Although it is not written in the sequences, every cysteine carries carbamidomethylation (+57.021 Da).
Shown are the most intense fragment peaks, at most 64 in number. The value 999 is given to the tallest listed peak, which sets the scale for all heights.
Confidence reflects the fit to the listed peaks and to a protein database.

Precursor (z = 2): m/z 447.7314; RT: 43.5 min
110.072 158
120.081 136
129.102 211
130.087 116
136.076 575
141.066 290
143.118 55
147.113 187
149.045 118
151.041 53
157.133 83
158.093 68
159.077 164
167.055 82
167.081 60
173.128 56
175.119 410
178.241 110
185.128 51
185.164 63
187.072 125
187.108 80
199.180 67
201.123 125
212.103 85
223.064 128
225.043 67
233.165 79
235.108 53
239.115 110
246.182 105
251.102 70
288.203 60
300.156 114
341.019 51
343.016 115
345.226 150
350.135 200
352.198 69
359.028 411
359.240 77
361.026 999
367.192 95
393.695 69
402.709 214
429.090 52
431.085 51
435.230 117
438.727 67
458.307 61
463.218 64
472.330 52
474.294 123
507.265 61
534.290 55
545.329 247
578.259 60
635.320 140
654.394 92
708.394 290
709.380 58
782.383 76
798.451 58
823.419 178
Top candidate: ADYADLVK, 99%
Elemental formula: C40H63N9O14 | Precursor error: -1.3 ppm | Intensity explained: 32% | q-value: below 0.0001 | From protein: HEPN domain-containing protein (Moth_1393, Q2RIN3) | Taxon: Moorella thermoacetica
Ions assigned: 129.102 = y1-H2O | 130.087 = y1-NH3 | 136.076 = imm(Y) | 147.113 = y1 | 159.077 = a2 | 187.072 = b2 | 246.182 = y2 | 300.156 = ADL internal | 350.135 = b3 | 438.727 = precursor-H2O^2 | 463.218 = YADL internal | 474.294 = y4 | 545.329 = y5 | 708.394 = y6 | 823.419 = y7

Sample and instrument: Organism: Moorella thermoacetica ATCC 39073. Recorded for this sample: strain: ATCC 39073. enzyme=trypsin. Instrument: Orbitrap Fusion Lumos; fragmentation: HCD.